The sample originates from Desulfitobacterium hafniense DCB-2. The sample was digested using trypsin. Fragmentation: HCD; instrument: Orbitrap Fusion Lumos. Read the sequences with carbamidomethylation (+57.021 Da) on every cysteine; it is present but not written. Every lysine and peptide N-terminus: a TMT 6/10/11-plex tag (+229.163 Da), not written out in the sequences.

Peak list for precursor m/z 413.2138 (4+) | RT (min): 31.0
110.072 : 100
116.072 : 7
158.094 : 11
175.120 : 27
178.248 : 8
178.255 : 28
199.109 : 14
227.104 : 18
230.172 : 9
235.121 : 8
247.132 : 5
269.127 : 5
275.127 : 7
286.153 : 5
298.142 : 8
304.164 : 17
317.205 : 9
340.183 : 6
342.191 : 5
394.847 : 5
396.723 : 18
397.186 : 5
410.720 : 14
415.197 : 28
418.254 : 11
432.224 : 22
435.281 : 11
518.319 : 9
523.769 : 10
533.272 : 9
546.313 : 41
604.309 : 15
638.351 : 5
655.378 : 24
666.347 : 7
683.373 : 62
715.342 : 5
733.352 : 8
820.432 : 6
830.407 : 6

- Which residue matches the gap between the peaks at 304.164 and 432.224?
  The two peaks differ by 128.060; this matches glutamine (Q), residue mass 128.059.

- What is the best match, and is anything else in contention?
  STQHHPEATQER (99%)

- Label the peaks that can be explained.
    110.072 Imm-H
  158.094 y1-NH3
  175.120 y1
  199.109 int PE-CO
  227.104 int PE
  230.172 cleaved tag
  235.121 int HP
  247.132 int HH-CO
  275.127 int HH
  286.153 y2-H2O
  298.142 int PEA
  304.164 y2
  317.205 b1
  342.191 b4^2
  410.720 b5^2
  415.197 y3-NH3
  418.254 b2
  432.224 y3
  518.319 a3
  523.769 b7^2
  533.272 y4
  546.313 b3
  604.309 y5
  655.378 a4
  666.347 b4-NH3
  683.373 b4
  715.342 y6-H2O
  733.352 y6
  820.432 b5
  830.407 y7

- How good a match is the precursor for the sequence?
  Taking 413.2103 as the calculated m/z, the error equals +8.5 ppm.